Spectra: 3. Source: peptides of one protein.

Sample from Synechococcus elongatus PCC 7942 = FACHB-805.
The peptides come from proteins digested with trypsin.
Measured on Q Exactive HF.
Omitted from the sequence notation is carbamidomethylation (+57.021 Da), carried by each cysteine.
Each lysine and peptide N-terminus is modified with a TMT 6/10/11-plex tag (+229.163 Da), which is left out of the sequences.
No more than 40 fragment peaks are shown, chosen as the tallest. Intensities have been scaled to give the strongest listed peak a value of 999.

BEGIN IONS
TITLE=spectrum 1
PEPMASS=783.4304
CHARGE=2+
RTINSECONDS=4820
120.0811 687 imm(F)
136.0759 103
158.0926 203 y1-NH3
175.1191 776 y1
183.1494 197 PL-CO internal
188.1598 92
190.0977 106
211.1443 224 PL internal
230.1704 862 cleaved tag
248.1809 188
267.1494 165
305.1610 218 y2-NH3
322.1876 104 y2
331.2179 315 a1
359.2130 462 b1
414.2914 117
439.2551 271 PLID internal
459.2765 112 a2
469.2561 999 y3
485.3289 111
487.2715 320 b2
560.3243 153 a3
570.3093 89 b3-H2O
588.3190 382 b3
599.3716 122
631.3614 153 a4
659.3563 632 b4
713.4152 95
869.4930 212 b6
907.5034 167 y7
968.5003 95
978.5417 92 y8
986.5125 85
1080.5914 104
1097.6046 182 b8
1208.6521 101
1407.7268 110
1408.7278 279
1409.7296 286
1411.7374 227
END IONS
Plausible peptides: {"EQTAPLIDFFR": "very high"}

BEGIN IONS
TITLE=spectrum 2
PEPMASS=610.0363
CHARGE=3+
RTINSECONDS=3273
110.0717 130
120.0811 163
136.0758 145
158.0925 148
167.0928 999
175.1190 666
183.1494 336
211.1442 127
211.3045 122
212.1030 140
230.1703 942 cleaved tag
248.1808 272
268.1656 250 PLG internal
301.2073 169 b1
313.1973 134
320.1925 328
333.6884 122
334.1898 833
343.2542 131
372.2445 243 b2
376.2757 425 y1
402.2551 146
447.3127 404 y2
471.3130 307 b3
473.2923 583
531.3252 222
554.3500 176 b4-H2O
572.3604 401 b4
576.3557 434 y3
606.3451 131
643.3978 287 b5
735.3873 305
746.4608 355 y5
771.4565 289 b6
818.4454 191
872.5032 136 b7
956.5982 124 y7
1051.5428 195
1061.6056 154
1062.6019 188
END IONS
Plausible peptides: {"AAVTAQTPLGIEAK": "very high"}

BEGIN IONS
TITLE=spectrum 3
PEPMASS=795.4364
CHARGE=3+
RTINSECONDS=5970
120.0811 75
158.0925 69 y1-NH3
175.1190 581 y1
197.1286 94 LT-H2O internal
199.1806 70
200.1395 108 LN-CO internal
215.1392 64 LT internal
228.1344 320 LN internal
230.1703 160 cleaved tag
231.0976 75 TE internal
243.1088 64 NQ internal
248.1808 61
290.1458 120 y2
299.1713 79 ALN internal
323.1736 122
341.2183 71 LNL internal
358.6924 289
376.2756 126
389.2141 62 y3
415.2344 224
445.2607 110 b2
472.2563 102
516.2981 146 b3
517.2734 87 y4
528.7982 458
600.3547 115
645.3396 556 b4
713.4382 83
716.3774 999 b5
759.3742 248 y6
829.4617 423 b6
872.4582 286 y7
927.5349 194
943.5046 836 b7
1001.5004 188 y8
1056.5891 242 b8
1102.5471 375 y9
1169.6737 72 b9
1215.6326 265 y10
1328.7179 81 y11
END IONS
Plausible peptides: {"SQAEALNLLLTEINQQVDR": "high", "SQAEALNLLLTEIQNQVDR": "very low"}

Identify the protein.
Adenylate kinase (adk, Q31L26).

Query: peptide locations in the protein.
AAVTAQTPLGIEAK (38-51), SQAEALNLLLTEINQQVDR (92-110), EQTAPLIDFFR (147-157).

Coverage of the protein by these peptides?
A total of 44 of 186 residues (24%).